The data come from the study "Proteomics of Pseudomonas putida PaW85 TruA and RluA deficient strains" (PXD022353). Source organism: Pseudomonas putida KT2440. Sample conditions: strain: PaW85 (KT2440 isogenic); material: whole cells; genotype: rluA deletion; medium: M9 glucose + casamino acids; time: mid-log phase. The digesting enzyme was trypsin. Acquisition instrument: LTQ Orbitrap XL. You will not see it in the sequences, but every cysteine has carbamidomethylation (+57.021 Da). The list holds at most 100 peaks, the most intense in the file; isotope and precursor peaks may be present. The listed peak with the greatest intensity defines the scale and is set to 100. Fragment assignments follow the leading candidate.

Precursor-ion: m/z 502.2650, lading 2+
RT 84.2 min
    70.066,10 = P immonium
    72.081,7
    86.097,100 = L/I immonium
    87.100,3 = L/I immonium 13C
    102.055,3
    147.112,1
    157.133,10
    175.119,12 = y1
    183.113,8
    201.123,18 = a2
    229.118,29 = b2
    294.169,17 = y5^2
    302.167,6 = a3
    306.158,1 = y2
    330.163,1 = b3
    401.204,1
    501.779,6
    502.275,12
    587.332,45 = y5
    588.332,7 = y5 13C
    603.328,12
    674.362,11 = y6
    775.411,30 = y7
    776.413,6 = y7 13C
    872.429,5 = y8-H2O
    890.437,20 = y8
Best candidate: IDTSPAIMR, high, 99%
PTMs: none
Formula: C42H74N12O14S
Theoretical neutral mass: 1002.5168 Da
Error: -1.4 ppm
Backbone bonds with an ion: 6 of 8
From protein: Uncharacterized protein (PP_1795, Q88LY1)
Residues: 106-114
Order not shown by the fragments: P5-I7